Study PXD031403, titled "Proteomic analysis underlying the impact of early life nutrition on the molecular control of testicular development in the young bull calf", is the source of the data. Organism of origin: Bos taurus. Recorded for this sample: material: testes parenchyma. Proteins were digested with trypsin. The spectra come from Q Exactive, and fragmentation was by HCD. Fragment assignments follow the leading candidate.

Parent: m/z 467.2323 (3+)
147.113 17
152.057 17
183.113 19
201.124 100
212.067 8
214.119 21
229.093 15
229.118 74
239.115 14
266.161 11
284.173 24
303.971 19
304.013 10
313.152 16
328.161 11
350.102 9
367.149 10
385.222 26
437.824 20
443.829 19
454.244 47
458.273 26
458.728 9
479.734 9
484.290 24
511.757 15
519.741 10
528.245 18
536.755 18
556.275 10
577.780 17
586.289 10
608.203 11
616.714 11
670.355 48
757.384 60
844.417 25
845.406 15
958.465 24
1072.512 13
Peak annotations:
y1: 147.113
a2: 201.124
internal-VN: 214.119
internal-NN: 229.093
b2: 229.118
internal-TH: 239.115
y2-H2O: 266.161
y2: 284.173
internal-VNN: 328.161
y3: 385.222
y9++: 479.734
y4: 484.290
y10-NH3++: 528.245
y10++: 536.755
b5: 556.275
y11-NH3++: 577.780
y11++: 586.289
y6: 670.355
y7: 757.384
y8: 844.417
y9: 958.465
y10: 1072.512
Top candidate: VEVNNSSGEVTHK, confident
Matched intensity: 67% | Backbone bonds with an ion: 10 of 12 | From protein: PH-interacting protein (PHIP, F1MPF7) | Species: Bos taurus | Neutral mass: 1398.675 Da | Order taken from the database: V1-E2, G8-E9